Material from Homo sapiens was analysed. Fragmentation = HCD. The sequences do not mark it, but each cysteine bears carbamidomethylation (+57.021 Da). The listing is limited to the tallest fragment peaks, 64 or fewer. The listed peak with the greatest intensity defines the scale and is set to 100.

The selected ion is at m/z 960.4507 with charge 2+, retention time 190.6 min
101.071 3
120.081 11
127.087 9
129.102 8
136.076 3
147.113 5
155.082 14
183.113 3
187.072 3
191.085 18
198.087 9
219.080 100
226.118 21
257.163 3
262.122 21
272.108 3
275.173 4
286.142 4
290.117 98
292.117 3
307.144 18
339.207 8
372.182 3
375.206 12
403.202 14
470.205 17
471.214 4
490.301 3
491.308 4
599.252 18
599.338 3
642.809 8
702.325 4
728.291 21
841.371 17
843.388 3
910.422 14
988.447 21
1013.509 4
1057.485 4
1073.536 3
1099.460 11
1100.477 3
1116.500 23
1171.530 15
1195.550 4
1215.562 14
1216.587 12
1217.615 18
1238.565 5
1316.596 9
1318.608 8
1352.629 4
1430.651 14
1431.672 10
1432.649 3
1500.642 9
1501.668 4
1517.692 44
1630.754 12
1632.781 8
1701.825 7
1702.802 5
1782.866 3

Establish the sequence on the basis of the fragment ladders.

Precursor at m/z 960.4507 and 2+, hence neutral mass 1918.887 Da.

Here is the y series, read from the C-terminus and starting from water plus a proton (19.018):
y1 147.113: +128.095 = K
y2 307.144: +160.031 = C(+57.02)
y3 470.205: +163.061 = Y
y4 599.252: +129.047 = E
y5 728.291: +129.039 = E
y6 841.371: +113.080 = L/I
y7 988.447: +147.076 = F
y8 1116.500: +128.053 = Q
y9 1215.562: +99.062 = V
y10 1316.596: +101.034 = T
y11 1430.651: +114.055 = N
y12 1517.692: +87.041 = S
y14 1701.825: +184.133 = a gap that may be A + L/I (this step gives no order)
What is left from the last y ion to MH+: 218.07 = a gap that may be A + M(+15.99), or M + S (this step gives no order)

Stepping through the b ions from the N-terminus, beginning from a proton (1.007):
b2 219.080: +218.073 = a gap that may be A + M(+15.99), or M + S (this step gives no order)
b3 290.117: +71.037 = A
b4 403.202: +113.085 = L/I

What the steps support is [218.073 Da]ALSNTVQFLEEYCK; they leave the rest open. L = Leu or Ile.

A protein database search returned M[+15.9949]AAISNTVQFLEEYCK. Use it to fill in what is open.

218.073 Da is M[+15.9949]A, whose residues add up to 218.073.
Total: 1918.880 Da calculated, 1918.887 Da from the precursor.

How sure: 99%
Identified fragments:
Q immonium: 101.07
F immonium: 120.08
y1-H2O+: 129.10
Y immonium: 136.08
y1+: 147.11
b2-CH4SO+: 155.08
a2+: 191.09
b2+: 219.08
b3-CH4SO+: 226.12
a3+: 262.12
b3-H2O+: 272.11
b3+: 290.12
y2+: 307.14
a4+: 375.21
b4+: 403.20
y3+: 470.21
y4+: 599.25
y5+: 728.29
y6+: 841.37
y7+: 988.45
y8-NH3+: 1099.46
y8+: 1116.50
y9+: 1215.56
y10+: 1316.60
y11+: 1430.65
y12-NH3+: 1500.64
y12+: 1517.69
y13+: 1630.75
y14+: 1701.83